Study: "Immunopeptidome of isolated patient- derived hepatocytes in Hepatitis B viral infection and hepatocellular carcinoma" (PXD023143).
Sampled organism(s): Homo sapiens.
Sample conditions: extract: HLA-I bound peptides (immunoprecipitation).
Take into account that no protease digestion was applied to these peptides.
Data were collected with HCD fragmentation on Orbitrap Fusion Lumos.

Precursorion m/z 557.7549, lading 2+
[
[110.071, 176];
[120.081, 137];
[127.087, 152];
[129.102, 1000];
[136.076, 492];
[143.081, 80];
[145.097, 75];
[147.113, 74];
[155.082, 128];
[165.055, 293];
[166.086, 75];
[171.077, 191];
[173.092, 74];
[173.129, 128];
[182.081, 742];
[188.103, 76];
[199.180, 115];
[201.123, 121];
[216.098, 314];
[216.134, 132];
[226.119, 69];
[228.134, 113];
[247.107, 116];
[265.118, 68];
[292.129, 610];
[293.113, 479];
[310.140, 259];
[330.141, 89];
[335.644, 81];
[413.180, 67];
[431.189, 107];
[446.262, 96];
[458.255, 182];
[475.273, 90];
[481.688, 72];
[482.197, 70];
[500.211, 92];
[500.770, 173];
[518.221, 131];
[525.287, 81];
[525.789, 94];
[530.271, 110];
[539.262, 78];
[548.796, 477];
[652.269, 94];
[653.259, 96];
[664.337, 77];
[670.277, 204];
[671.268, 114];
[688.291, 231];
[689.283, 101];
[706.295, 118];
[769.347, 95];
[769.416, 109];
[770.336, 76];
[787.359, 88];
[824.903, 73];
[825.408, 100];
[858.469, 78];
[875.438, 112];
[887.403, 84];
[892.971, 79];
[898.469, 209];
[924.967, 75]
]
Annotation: 182.081 y1, 310.140 y2, 216.098 b2, 330.141 b3, 431.189 b4, 518.221 b5, 706.295 b7, 292.129 y2-H2O, 293.113 y2-NH3, 413.180 b4-H2O, 500.211 b5-H2O, 688.291 b7-H2O, 787.359 b8-H2O, 188.103 a2, 136.076 Imm-Y
Peptide: SQNTSSTVQY
Estimated confidence: 99%
Competing matches: n/a
Monoisotopic mass: 1113.4938 Da; Share of listed intensity explained: 37%; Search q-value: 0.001; From protein: Interleukin-6 receptor subunit beta (IL6ST, P40189); Location: 750-759; Organism: Homo sapiens; Precursor neutral mass: 1113.495 Da